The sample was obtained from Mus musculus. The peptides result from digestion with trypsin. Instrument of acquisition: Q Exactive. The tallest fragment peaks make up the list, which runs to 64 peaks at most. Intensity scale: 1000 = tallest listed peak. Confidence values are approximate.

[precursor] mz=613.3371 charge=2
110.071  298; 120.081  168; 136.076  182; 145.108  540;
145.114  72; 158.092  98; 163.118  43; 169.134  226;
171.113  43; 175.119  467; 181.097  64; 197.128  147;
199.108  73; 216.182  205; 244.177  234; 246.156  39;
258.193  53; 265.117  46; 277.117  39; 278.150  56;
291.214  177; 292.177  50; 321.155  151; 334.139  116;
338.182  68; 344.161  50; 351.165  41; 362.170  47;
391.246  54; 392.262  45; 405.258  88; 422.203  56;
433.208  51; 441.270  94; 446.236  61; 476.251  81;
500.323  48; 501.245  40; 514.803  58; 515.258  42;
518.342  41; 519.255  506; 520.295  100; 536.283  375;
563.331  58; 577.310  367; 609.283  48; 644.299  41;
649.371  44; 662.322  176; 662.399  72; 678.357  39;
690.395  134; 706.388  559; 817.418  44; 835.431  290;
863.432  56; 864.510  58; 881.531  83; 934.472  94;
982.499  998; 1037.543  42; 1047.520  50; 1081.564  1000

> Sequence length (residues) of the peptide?
9 amino acid residues.

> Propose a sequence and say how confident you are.
(+144.10)-VFEGIPTYR (secure)

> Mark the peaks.
Imm-F 120.081, Imm-Y 136.076, intact tag 145.108, y1-NH3 158.092, int GI 171.113, y1 175.119, int PT-H2O 181.097, int PT 199.108, a1 216.182, b1 244.177, int TY 265.117, int FE 277.117, y2-NH3 321.155, int FEG 334.139, y2 338.182, int PTY-H2O 344.161, int PTY 362.170, b2 391.246, y3-NH3 422.203, y4-NH3 519.255, y4 536.283, b4 577.310, y5 649.371, a5 662.399, b5 690.395, y6 706.388, y7-H2O 817.418, y7 835.431, y8 982.499

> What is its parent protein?
Scavenger receptor class B member 1 (Scarb1, Q61009), residues 292 to 300.

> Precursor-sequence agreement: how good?
m/z calculated: 613.3385. Resulting error: -2.3 ppm.